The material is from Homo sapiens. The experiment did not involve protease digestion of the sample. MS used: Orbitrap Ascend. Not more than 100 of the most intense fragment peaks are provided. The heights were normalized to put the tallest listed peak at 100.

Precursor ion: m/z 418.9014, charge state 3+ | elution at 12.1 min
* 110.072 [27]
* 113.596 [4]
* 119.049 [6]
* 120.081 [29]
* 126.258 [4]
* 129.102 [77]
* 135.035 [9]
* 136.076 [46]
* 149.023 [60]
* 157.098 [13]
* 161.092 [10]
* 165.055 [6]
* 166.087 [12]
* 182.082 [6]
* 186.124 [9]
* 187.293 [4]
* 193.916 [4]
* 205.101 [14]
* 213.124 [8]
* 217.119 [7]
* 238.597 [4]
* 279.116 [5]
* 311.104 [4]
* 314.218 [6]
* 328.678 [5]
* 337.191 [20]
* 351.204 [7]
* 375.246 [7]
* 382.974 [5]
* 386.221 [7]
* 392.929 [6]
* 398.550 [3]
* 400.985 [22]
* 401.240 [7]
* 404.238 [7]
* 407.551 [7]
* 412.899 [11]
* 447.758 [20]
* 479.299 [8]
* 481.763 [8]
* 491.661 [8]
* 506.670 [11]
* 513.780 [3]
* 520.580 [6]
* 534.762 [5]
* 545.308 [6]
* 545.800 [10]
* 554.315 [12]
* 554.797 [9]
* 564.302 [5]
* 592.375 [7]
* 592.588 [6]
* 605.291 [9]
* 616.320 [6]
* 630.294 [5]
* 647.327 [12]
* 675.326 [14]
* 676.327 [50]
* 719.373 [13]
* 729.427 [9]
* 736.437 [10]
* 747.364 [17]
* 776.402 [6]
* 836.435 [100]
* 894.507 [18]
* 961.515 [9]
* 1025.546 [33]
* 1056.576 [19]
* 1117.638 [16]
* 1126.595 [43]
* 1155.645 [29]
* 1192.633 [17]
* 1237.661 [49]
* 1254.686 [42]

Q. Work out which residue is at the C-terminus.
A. F (phenylalanine).

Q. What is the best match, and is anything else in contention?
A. KTMSAKEKGKF
Match probability: 99%

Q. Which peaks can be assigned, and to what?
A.
| m/z | ion |
|---|---|
| 1126.595 | y10 |
| 1254.686 | prec |
| 1025.546 | y9 |
| 120.081 | immonium F |
| 447.758 | y8^2+ |
| 894.507 | y8 |
| 166.087 | y1 |
| 412.899 | prec-H2O^3+ |
| 736.437 | y6 |
| 961.515 | b9 |
| 554.797 | y10-H2O^2+ |
| 479.299 | y4 |
| 213.124 | b2-NH3 |
| 404.238 | y7^2+ |
| 351.204 | y3 |
| 776.402 | b7 |
| 545.308 | b10^2+ |
| 314.218 | internal KGK |